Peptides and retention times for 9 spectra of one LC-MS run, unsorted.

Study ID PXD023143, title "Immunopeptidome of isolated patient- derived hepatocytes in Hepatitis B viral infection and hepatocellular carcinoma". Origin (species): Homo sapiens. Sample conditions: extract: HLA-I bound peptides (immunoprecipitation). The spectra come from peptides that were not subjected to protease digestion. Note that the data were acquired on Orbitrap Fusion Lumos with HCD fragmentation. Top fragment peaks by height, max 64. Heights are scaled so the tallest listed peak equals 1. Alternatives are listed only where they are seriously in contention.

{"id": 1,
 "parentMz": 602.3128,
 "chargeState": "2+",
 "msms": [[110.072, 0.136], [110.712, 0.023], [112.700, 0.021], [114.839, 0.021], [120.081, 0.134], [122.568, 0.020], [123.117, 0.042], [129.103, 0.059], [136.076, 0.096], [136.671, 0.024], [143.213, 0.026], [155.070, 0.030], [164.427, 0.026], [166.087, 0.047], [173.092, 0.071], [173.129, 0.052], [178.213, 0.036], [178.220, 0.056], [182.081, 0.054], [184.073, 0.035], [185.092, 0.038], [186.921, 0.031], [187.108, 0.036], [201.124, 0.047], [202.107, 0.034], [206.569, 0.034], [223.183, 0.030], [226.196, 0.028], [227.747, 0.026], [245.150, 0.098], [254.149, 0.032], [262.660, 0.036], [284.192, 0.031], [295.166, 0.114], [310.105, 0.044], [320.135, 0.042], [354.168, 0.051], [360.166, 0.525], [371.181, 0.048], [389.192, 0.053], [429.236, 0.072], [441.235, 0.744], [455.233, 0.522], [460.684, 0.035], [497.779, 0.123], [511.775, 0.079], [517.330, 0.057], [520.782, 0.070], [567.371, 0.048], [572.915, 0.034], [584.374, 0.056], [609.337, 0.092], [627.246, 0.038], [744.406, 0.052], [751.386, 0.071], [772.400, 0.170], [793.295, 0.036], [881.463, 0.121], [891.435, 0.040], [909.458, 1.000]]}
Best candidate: [Gln->pyro-Glu]-QELVRYHIY (almost certain)
Annotation:
  110.072 imm(H)
  136.076 imm(Y)
  182.081 y_1
  295.166 y_2
  354.168 b_3
  455.233 b_7++
  511.775 b_8++
  609.337 b_5
  744.406 a_6
  751.386 y_5
  772.400 b_6
  881.463 a_7
  909.458 b_7
tR = 65.7 min

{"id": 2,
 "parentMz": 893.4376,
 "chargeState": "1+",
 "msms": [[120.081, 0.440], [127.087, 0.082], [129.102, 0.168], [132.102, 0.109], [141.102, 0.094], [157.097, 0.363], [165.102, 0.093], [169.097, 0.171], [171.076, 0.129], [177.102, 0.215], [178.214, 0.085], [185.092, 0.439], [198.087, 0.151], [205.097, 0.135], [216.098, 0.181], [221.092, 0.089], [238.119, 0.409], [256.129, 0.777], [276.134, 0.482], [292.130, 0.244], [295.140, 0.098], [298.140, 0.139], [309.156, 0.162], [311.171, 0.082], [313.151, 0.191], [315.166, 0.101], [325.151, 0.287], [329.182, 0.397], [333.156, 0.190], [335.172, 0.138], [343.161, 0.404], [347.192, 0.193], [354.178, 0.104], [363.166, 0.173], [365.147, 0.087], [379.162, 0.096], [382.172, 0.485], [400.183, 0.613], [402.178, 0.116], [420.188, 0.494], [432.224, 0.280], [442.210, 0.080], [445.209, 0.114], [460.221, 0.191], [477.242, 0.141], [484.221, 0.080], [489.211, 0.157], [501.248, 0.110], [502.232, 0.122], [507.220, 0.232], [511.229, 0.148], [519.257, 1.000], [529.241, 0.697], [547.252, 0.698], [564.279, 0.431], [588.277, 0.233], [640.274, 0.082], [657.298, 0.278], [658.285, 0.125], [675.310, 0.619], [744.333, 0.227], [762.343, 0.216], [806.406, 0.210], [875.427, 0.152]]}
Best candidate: SPASGFQSL (almost certain)
Annotation:
  120.081 imm(F)
  132.102 y_1
  141.102 PA-CO internal
  157.097 a_2
  169.097 PA internal
  177.102 GF-CO internal
  185.092 b_2
  198.087 QS-H2O internal
  205.097 GF internal
  216.098 QS internal
  256.129 b_3
  276.134 FQ internal
  292.130 SGF internal
  313.151 PASG internal
  315.166 a_4
  325.151 b_4-H2O
  329.182 y_3-H2O
  333.156 GFQ internal
  343.161 b_4
  347.192 y_3
  363.166 FQS internal
  382.172 b_5-H2O
  400.183 b_5
  420.188 SGFQ internal
  460.221 PASGF internal
  519.257 a_6
  529.241 b_6-H2O
  547.252 b_6
  588.277 PASGFQ internal
  657.298 b_7-H2O
  658.285 b_7-NH3
  675.310 b_7
  744.333 b_8-H2O
  762.343 b_8
  806.406 y_8
  875.427 parent-H2O
tR = 60.3 min

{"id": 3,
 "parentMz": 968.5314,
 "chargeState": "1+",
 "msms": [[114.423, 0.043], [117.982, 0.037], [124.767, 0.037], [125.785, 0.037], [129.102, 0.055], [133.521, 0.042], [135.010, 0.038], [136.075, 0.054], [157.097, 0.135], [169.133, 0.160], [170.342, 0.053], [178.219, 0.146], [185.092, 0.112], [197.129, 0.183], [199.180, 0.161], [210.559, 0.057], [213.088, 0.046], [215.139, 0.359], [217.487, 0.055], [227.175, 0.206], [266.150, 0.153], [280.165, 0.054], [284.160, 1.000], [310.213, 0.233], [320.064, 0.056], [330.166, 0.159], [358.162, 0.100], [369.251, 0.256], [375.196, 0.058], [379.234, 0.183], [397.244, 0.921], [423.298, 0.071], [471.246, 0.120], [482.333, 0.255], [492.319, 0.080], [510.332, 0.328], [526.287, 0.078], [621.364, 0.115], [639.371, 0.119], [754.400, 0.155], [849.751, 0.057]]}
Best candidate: SPVLLEDPV (almost certain)
Annotation:
  157.097 a_2
  185.092 b_2
  197.129 y_2-H2O
  199.180 LL-CO internal
  213.088 DP internal
  215.139 y_2
  227.175 LL internal
  284.160 b_3
  310.213 PVL internal
  330.166 y_3
  358.162 LED internal
  369.251 a_4
  379.234 b_4-H2O
  397.244 b_4
  423.298 PVLL internal
  471.246 LLED internal
  482.333 a_5
  492.319 b_5-H2O
  510.332 b_5
  621.364 b_6-H2O
  639.371 b_6
  754.400 b_7
tR = 74.0 min

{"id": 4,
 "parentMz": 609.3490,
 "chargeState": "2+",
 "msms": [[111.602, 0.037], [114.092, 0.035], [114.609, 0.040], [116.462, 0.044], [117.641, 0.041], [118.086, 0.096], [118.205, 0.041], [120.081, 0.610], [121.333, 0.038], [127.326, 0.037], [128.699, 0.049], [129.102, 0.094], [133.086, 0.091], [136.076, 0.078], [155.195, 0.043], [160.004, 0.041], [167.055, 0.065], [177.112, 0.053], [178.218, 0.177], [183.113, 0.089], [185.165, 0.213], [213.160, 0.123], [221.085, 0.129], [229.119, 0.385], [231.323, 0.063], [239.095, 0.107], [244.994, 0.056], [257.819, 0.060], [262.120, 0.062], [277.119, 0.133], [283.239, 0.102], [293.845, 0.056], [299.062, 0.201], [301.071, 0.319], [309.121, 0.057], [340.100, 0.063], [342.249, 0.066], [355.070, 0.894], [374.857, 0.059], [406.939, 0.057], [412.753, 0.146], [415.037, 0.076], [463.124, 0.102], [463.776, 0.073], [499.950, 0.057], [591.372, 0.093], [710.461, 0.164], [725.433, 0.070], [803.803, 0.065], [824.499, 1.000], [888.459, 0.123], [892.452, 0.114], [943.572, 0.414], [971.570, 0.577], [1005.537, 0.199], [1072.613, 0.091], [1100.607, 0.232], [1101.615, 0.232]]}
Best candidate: VLIRDLNFEV (almost certain)
Annotation:
  118.086 y_1
  120.081 imm(F)
  185.165 a_2
  213.160 b_2
  229.119 y_2-H2O
  262.120 NF internal
  277.119 FE internal
  412.753 b_7++
  710.461 b_6
  824.499 b_7
  892.452 y_7
  943.572 a_8
  971.570 b_8
  1005.537 y_8
  1072.613 a_9
  1100.607 b_9
  1101.615 b_9 isotope
tR = 78.8 min

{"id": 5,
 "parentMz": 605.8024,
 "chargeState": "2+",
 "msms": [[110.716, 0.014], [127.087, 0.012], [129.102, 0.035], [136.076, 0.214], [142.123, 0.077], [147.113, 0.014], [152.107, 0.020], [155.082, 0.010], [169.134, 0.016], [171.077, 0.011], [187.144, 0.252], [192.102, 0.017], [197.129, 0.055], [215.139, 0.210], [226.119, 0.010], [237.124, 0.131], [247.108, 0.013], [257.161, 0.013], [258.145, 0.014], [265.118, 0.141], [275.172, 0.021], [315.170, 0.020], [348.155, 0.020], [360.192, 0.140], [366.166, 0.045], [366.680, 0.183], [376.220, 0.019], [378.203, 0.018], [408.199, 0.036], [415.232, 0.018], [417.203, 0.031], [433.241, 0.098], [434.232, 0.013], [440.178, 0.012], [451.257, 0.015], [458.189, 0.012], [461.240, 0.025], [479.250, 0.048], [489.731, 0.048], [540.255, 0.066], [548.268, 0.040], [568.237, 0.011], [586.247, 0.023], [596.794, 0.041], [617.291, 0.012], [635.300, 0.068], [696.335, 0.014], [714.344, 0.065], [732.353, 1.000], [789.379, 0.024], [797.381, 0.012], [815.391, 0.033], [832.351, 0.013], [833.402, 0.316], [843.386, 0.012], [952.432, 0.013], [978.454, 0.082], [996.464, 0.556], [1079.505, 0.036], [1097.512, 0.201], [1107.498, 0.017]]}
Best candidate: ITYTPSDGTQK (almost certain)
Annotation:
  129.102 y_1-H2O
  136.076 imm(Y)
  147.113 y_1
  187.144 a_2
  197.129 b_2-H2O
  215.139 b_2
  237.124 TY-CO internal
  247.108 TY-H2O internal
  257.161 y_2-H2O
  258.145 y_2-NH3
  265.118 TY internal
  275.172 y_2
  348.155 TYT-H2O internal
  360.192 b_3-H2O
  366.166 TYT internal
  366.680 y_7++
  376.220 y_3
  378.203 b_3
  408.199 y_8-H2O++
  415.232 y_4-H2O
  417.203 y_8++
  433.241 y_4
  451.257 a_4
  458.189 PSDGT internal
  461.240 b_4-H2O
  479.250 b_4
  489.731 y_9-H2O++
  540.255 y_10-H2O++
  548.268 y_5
  586.247 PSDGTQ internal
  596.794 parent-H2O++
  617.291 y_6-H2O
  635.300 y_6
  714.344 y_7-H2O
  732.353 y_7
  815.391 y_8-H2O
  833.402 y_8
  978.454 y_9-H2O
  996.464 y_9
  1079.505 y_10-H2O
  1097.512 y_10
tR = 33.2 min

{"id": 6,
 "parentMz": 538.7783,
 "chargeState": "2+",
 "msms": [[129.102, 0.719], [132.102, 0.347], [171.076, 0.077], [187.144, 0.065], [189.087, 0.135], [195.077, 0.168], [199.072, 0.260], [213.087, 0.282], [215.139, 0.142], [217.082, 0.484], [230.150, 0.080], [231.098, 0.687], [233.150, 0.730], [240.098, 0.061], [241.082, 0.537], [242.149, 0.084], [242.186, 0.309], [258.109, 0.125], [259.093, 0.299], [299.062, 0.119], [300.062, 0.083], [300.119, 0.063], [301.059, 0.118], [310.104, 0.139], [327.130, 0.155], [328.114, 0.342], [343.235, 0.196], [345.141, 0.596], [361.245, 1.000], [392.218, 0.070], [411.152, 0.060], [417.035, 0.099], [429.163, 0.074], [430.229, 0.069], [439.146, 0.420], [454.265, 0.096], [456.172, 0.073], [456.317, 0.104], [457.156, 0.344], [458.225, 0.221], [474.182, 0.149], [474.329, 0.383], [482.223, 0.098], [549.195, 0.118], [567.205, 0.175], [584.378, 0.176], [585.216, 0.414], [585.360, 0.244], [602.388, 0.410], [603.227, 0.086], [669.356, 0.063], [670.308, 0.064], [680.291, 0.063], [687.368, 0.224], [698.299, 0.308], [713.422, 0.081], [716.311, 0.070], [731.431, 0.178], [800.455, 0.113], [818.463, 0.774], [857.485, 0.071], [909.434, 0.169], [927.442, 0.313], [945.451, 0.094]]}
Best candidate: EESEQIKTL (almost certain)
Annotation:
  132.102 y_1
  189.087 ES-CO internal
  199.072 ES-H2O internal
  215.139 y_2-H2O
  217.082 ES internal
  230.150 KT internal
  231.098 a_2
  233.150 y_2
  240.098 EQ-H2O internal
  241.082 b_2-H2O
  242.149 QI internal
  242.186 IK internal
  258.109 EQ internal
  259.093 b_2
  327.130 SEQ-H2O internal
  328.114 b_3-H2O
  343.235 y_3-H2O
  345.141 SEQ internal
  361.245 y_3
  456.317 y_4-H2O
  457.156 b_4-H2O
  458.225 SEQI internal
  474.182 ESEQ internal
  474.329 y_4
  584.378 y_5-H2O
  585.216 b_5-H2O
  585.360 y_5-NH3
  602.388 y_5
  603.227 b_5
  698.299 b_6-H2O
  713.422 y_6-H2O
  716.311 b_6
  731.431 y_6
  800.455 y_7-H2O
  818.463 y_7
  927.442 b_8-H2O
  945.451 b_8
tR = 42.0 min

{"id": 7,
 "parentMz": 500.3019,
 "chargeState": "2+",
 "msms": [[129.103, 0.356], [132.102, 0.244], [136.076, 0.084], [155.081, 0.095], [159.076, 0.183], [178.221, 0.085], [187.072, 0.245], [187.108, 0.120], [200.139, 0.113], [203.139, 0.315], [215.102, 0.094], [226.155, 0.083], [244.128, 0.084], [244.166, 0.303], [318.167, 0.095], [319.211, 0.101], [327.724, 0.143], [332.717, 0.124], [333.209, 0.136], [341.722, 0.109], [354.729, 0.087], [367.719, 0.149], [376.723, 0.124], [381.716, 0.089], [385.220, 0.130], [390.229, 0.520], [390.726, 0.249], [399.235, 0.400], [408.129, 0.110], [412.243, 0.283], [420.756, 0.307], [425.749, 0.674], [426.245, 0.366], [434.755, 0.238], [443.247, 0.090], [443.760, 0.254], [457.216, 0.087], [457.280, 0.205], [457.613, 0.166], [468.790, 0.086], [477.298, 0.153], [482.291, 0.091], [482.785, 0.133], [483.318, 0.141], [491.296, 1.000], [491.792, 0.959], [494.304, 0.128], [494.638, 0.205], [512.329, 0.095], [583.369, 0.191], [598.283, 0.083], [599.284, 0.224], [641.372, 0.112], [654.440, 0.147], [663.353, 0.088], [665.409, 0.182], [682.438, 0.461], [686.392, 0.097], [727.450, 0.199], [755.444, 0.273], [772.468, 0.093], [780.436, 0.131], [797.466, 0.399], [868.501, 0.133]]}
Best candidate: QVRKAVDAL (almost certain)
Annotation:
  132.102 y_1
  159.076 DA-CO internal
  187.072 DA internal
  187.108 VD-CO internal
  200.139 a_2
  203.139 y_2
  215.102 VD internal
  318.167 y_3
  332.717 b_6-H2O++
  333.209 b_6-NH3++
  341.722 b_6++
  390.229 b_7-H2O++
  390.726 b_7-NH3++
  399.235 b_7++
  425.749 b_8-H2O++
  426.245 b_8-NH3++
  434.755 b_8++
  491.296 parent-H2O++
  491.792 parent-NH3++
  512.329 b_4
  583.369 b_5
  654.440 a_6
  665.409 b_6-NH3
  682.438 b_6
  755.444 y_7-NH3
  772.468 y_7
  780.436 b_7-NH3
  797.466 b_7
  868.501 b_8
tR = 32.5 min

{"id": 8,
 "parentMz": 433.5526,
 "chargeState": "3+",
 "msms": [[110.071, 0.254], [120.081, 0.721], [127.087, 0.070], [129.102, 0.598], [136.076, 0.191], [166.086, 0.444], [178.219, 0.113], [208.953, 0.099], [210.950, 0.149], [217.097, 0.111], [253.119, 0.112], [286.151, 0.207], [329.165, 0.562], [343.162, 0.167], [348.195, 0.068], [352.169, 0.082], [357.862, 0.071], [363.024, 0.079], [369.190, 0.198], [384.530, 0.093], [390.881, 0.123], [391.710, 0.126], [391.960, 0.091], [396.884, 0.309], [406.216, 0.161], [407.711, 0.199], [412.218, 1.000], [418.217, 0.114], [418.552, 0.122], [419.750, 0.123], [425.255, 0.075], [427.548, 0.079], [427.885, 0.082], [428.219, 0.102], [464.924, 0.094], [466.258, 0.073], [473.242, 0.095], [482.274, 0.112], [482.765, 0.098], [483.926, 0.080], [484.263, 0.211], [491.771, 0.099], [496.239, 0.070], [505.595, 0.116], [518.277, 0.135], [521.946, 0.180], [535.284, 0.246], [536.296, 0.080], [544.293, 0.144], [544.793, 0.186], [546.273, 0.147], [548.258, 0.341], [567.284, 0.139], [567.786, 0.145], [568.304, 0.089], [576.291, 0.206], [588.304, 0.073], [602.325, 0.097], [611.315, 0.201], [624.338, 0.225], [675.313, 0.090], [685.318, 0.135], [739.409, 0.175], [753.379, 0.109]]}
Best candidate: REM[Oxidation]LEKKDSF (almost certain)
Annotation:
  120.081 imm(F)
  166.086 y_1
  217.097 b_3++
  253.119 y_2
  286.151 b_2
  369.190 b_3-CH4SO
  412.218 parent-CH4SO+++
  427.548 parent-H2O+++
  427.885 parent-H2O+++ isotope
  428.219 parent-H2O+++ 2nd isotope
  466.258 b_7++
  482.274 b_4-CH4SO
  496.239 y_4
  518.277 a_4
  546.273 b_4
  567.284 b_9++
  567.786 b_9++ isotope
  611.315 b_5-CH4SO
  624.338 y_5
  675.313 b_5
  739.409 b_6-CH4SO
  753.379 y_6
tR = 27.0 min

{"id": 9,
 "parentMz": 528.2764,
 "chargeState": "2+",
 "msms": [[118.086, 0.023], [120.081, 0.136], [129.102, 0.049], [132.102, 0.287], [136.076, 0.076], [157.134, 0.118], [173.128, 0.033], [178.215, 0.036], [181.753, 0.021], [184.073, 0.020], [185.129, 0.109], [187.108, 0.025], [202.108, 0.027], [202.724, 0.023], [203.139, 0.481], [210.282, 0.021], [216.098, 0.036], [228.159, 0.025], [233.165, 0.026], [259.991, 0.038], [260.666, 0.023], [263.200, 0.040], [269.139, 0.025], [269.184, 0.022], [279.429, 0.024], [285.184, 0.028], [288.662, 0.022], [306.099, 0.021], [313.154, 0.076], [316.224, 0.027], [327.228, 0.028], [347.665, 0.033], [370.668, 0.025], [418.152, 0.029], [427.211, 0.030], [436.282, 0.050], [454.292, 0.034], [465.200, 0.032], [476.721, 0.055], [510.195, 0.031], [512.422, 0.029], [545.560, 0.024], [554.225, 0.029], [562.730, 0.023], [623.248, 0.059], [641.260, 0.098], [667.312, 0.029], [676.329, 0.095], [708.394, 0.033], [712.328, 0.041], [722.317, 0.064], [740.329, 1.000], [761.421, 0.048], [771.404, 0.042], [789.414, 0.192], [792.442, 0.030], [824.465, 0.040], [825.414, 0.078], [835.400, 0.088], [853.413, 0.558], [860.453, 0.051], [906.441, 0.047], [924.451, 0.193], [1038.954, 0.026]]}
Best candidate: KM[Oxidation]YDSVLAL (almost certain)
Annotation:
  132.102 y_1
  136.076 imm(Y)
  185.129 y_2-H2O
  187.108 SV internal
  203.139 y_2
  316.224 y_3
  370.668 b_6++
  427.211 b_7++
  465.200 YDSV internal
  554.225 b_4
  623.248 b_5-H2O
  641.260 b_5
  676.329 b_6-CH4SO
  722.317 b_6-H2O
  740.329 b_6
  789.414 b_7-CH4SO
  825.414 a_7
  835.400 b_7-H2O
  853.413 b_7
  860.453 b_8-CH4SO
  906.441 b_8-H2O
  924.451 b_8
tR = 65.6 min